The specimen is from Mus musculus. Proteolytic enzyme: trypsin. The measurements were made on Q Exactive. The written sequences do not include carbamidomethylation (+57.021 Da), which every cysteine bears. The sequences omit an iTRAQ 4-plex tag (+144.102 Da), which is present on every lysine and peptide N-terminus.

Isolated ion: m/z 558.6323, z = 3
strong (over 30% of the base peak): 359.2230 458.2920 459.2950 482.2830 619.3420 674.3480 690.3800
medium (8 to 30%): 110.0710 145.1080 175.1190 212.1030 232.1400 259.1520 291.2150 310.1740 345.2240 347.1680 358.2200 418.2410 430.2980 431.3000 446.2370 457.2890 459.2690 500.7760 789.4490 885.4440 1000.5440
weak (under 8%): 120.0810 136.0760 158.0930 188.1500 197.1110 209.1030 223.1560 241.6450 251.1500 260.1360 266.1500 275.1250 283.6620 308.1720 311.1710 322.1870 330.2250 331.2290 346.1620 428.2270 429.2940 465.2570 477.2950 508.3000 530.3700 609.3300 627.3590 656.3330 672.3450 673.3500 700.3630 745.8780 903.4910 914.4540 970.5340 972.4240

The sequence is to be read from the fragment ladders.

The neutral mass calculated from the precursor m/z 558.6323 and charge 3+ is 1672.875 Da.

Reading from the C-terminal end, the y series starts at water plus a proton (19.018):
y1 175.1190: +156.1012 = R
y2 232.1400: +57.0210 = G
y3 345.2240: +113.0840 = L/I
y4 482.2830: +137.0590 = H
y5 619.3420: +137.0590 = H
y6 690.3800: +71.0380 = A
y7 789.4490: +99.0690 = V
y8 903.4910: +114.0420 = N
y9 1000.5440: +97.0530 = P
Interval from the last y ion to the full peptide (MH+): 673.34 = a stretch that the mass alone does not identify

b ions in order from the N-terminus, measured from a proton (1.007):
b1 260.1360: +259.1287 = D with the terminal +144.10
b2 347.1680: +87.0320 = S
b3 446.2370: +99.0690 = V
b5 674.3480: +228.1110 = a gap that fits D + L/I, or E + V, or M + P (order open)
b7 885.4440: +211.0960 = a gap that fits N + P (order open)

What the steps support is DSV[228.1110 Da]PNVAHHLGR; they leave the rest open. L = Leu or Ile.

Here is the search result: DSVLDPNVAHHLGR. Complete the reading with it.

228.1110 = LD (calculated 228.111)
Whole peptide: calculated 1672.877 Da, measured 1672.875.

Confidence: almost certain, 99%
Matched peaks:
110.0710: imm. H
145.1080: tag ion
158.0930: y_1-17
175.1190: y_1
209.1030: int AH
212.1030: int PN
223.1560: int HL-28
232.1400: y_2
241.6450: y_4^2
251.1500: int HL
260.1360: b_1
275.1250: int HH
308.1720: int VAH
310.1740: y_5^2
311.1710: int PNV
345.2240: y_3
346.1620: int AHH
347.1680: b_2
418.2410: a_3
428.2270: b_3-18
446.2370: b_3
465.2570: y_4-17
482.2830: y_4
500.7760: y_9^2
619.3420: y_5
656.3330: b_5-18
673.3500: y_6-17
674.3480: b_5
690.3800: y_6
789.4490: y_7
885.4440: b_7
903.4910: y_8
1000.5440: y_9